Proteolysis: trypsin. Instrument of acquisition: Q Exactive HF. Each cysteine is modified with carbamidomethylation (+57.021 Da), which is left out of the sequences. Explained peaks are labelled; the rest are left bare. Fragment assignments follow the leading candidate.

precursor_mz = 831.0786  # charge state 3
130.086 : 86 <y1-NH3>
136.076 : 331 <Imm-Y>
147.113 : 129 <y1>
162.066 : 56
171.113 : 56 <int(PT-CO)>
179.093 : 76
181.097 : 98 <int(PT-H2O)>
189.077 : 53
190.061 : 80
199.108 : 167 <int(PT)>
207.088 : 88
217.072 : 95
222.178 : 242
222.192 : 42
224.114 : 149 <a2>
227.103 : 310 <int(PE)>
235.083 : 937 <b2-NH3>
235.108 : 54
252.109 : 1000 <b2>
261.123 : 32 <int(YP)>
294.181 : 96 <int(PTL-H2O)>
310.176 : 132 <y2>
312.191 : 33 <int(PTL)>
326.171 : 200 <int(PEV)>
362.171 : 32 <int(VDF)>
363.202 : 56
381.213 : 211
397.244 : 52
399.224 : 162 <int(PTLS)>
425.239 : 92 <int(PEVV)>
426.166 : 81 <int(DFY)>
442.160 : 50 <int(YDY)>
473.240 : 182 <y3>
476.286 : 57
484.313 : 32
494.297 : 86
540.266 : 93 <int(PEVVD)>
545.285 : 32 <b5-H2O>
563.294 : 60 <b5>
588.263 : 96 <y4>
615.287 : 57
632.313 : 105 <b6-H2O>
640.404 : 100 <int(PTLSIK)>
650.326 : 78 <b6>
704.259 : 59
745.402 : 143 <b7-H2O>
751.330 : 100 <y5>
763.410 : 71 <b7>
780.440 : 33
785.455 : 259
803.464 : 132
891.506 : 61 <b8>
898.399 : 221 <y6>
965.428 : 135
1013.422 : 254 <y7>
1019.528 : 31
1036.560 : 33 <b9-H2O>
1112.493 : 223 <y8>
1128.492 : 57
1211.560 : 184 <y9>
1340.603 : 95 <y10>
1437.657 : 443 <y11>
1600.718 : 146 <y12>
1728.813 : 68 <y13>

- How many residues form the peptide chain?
  The peptide is 20 residues long.

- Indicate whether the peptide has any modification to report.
  No.

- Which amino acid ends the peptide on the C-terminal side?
  Lysine (K)

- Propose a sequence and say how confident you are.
  1) NHPTLSIKYPEVVDFYDYYK (prob. 0.99)

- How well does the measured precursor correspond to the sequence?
  The theoretical m/z is 831.0775, which gives an error of +1.3 ppm.

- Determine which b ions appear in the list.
  b2, b5, b6, b7 and b8.

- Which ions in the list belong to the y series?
  y1, y2, y3, y4, y5, y6, y7, y8, y9, y10, y11, y12 and y13.